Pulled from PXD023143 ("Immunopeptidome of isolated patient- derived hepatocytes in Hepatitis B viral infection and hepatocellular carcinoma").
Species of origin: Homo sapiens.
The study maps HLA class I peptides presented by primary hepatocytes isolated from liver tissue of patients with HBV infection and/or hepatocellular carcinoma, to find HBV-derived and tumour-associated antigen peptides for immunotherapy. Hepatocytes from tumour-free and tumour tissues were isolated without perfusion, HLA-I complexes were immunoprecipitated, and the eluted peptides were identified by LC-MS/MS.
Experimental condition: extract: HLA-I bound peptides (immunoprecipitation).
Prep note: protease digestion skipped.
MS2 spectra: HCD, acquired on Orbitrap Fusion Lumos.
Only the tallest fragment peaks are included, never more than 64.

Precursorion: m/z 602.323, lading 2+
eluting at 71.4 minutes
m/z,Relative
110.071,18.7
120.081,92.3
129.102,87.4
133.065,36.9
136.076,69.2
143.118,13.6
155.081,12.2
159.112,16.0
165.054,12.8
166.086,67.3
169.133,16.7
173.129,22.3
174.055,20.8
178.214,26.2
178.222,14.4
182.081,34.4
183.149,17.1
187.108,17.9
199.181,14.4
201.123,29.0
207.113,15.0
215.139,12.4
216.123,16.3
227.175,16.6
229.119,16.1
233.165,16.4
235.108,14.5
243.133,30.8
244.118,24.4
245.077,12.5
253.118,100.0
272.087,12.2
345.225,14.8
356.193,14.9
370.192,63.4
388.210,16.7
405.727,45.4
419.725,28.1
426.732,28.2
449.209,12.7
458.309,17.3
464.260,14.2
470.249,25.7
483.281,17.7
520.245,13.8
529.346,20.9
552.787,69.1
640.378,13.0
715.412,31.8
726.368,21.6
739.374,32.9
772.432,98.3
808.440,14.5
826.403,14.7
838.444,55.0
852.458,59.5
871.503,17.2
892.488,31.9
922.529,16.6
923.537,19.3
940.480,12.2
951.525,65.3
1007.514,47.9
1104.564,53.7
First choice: VPDQREIISF
Probability: 99%
Lower-ranked matches: none
Modifications: none
Calculated mass: 1202.6295 Da
Matched intensity: 35%
Bonds covered: 6 of 9
From protein: Phosphoenolpyruvate carboxykinase [GTP], mitochondrial (PCK2, Q16822)
Species: Homo sapiens
Fragment assignments:
- 253.118: y2
- 120.081: imm. F
- 552.787: y9 2+
- 166.086: y1
- 951.525: b8
- 838.444: b7
- 1104.564: y9
- 1007.514: y8
- 739.374: internal PDQREI
- 892.488: y7
- 419.725: b7 2+
- 169.133: a2
- 235.108: y2-H2O